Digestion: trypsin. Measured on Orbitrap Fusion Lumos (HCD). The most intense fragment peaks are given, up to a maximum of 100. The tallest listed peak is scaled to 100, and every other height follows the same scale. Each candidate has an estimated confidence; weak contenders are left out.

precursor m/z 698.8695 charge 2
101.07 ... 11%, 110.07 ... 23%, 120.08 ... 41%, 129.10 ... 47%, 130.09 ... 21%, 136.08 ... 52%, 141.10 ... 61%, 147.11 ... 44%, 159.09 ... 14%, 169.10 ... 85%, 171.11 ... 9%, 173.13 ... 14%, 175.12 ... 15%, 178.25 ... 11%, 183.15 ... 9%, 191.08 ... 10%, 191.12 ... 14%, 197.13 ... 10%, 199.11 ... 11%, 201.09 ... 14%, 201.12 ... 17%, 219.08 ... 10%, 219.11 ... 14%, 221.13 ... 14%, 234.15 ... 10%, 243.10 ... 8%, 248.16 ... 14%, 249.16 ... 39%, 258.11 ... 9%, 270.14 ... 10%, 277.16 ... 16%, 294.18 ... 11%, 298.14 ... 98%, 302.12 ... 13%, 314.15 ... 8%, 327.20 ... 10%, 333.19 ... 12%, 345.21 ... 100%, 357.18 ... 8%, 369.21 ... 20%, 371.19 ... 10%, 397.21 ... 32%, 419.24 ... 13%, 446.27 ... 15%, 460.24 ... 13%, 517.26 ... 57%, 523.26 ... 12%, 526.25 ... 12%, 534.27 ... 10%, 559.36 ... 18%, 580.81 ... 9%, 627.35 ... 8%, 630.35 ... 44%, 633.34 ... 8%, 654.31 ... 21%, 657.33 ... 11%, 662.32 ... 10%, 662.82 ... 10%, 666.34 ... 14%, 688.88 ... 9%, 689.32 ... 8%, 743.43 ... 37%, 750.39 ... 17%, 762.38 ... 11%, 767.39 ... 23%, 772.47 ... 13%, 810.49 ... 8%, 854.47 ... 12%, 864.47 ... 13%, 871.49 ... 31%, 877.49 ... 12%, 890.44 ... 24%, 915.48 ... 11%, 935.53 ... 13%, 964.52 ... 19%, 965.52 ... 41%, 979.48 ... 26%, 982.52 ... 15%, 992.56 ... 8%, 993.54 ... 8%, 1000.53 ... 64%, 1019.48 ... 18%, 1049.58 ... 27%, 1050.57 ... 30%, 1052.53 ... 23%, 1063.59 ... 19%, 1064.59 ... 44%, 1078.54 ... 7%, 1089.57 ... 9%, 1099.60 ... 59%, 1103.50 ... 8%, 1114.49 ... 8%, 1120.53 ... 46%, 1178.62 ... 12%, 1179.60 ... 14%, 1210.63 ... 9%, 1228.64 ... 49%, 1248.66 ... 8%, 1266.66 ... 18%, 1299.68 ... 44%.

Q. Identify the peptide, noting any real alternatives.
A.
* PAEVEQLLGDPTK [0.99]

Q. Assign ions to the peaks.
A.
- 101.07: imm Q
- 129.10: y(1)-H2O
- 130.09: y(1)-NH3
- 141.10: a(2)
- 147.11: y(1)
- 169.10: b(2)
- 171.11: internal LG
- 199.11: internal PT
- 201.09: internal AE
- 248.16: y(2)
- 258.11: internal EQ
- 270.14: a(3)
- 298.14: b(3)
- 327.20: y(3)-H2O
- 345.21: y(3)
- 357.18: internal VEQ
- 369.21: a(4)
- 371.19: internal EQL
- 397.21: b(4)
- 460.24: y(4)
- 517.26: y(5)
- 526.25: b(5)
- 630.35: y(6)
- 654.31: b(6)
- 743.43: y(7)
- 767.39: b(7)
- 854.47: y(8)-NH3
- 871.49: y(8)
- 982.52: y(9)-H2O
- 1000.53: y(9)
- 1052.53: b(10)
- 1099.60: y(10)
- 1210.63: y(11)-H2O
- 1228.64: y(11)
- 1299.68: y(12)

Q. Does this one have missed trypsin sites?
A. Zero missed sites.

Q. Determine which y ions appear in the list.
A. y1, y2, y3, y4, y5, y6, y7, y8, y9, y10, y11 and y12.

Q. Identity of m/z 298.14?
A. That peak, m/z 298.14, is b(3): the first 3 residues (PAE), charge 1+.

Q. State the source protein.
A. GDP-mannose 4,6-dehydratase (gmd, A0A0H5B1J6), residues 309 to 321.